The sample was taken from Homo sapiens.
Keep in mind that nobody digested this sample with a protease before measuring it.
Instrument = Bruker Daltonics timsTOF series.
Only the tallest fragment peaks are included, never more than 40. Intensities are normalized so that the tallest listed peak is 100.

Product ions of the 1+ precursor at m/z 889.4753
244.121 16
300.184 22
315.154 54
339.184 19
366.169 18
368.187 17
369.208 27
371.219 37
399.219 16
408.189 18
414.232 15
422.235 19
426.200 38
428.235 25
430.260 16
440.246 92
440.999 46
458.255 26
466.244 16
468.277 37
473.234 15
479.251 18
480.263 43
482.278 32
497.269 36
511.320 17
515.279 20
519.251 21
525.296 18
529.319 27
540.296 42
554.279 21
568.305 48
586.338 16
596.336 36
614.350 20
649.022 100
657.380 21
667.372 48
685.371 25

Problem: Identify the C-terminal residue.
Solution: W, tryptophan.

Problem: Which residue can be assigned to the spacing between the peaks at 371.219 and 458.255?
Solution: The peaks are 87.036 apart, matching serine (S) with residue mass 87.032.

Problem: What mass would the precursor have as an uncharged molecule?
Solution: Computed: 888.468 Da. Method: (m/z − 1.00728) × 1.

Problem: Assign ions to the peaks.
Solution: 519.251 is y_5, 300.184 is b_3 +SLV, 371.219 is b_4 +A, 458.255 is b_5 +S, 614.350 is b_7 +VG, 685.371 is b_8 +A, 440.246 is b_5-H2O, 596.336 is b_7-H2O, 667.372 is b_8-H2O, 430.260 is a_5, 586.338 is a_7, 657.380 is a_8, 244.121 is int SVG

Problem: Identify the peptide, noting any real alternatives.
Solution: SLVASVGAW
Confidence: 0.99

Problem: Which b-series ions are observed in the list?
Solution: b3, b4, b5, b7 and b8.